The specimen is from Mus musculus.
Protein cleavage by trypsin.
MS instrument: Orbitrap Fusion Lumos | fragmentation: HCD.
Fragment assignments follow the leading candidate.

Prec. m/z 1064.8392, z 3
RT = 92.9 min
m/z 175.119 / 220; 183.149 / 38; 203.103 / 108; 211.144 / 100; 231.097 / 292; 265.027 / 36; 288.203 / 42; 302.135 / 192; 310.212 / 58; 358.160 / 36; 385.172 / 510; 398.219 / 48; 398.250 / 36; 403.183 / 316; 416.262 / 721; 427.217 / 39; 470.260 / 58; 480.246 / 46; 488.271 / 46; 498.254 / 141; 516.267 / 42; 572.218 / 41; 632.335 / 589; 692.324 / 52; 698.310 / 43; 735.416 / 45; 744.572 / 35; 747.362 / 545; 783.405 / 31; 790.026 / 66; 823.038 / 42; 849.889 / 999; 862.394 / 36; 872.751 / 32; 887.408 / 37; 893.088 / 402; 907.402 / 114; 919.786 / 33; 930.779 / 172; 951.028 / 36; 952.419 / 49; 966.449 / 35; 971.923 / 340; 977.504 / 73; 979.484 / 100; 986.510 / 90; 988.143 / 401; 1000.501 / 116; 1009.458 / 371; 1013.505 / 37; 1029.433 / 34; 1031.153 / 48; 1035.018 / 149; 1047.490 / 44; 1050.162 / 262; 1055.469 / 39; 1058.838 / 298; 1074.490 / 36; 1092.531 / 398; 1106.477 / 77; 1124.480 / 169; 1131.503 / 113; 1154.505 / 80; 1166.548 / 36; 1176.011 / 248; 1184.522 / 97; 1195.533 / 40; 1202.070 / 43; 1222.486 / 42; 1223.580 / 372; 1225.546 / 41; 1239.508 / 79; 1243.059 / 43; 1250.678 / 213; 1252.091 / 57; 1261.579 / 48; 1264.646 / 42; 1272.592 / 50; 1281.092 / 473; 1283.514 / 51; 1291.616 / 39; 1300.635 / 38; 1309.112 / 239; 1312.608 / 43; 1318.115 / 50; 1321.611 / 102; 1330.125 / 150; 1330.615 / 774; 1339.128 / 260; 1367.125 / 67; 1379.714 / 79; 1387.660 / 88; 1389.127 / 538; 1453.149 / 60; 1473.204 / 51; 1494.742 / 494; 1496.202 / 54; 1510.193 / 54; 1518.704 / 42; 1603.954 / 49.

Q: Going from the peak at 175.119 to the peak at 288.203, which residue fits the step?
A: A difference of 113.084 is observed; it matches leucine or isoleucine (L/I), residue mass 113.084.

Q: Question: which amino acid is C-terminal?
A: R (arginine).

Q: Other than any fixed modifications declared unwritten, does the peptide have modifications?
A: Negative.

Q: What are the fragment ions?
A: 849.889 [y14++]; 1330.615 [y23-NH3++]; 416.262 [y3]; 632.335 [y5]; 747.362 [y6]; 1389.127 [b25++]; 385.172 [b4-H2O]; 1494.742 [b14]; 1281.092 [b23++]; 988.143 [y26+++]; 1092.531 [b20++]; 1223.580 [b22++]; 1009.458 [y8]; 971.923 [y16++]; 403.183 [b4]; 1058.838 [precursor-H2O+++]; 231.097 [b2]; 1339.128 [y23++]; 1176.011 [y20-NH3++]; 175.119 [y1]; 1250.678 [b12]; 302.135 [b3]; 1124.480 [y9]; 1330.125 [y23-H2O++]; 1035.018 [b19++]; 498.254 [b5-H2O]; 907.402 [y15++]; 203.103 [a2]; 211.144 [int. IP]; 1184.522 [y20++]; 1379.714 [b13]; 1239.508 [y10]; 1106.477 [y9-H2O]; 977.504 [b18++]; 1453.149 [b26++]; 310.212 [int. PLV]; 1473.204 [y26-NH3++]; 1031.153 [y27+++]; 488.271 [a5]; 698.310 [y11++]; 288.203 [y2]; 516.267 [b5]; 1222.486 [y10-NH3]; 1225.546 [y21-NH3++]; 183.149 [int. IP-CO]; 862.394 [y7]; 398.250 [y3-H2O]; 1029.433 [y17++]

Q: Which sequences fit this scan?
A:
  TEATIPLVPGRDEDFVGRDDFDDTDQLR [0.99]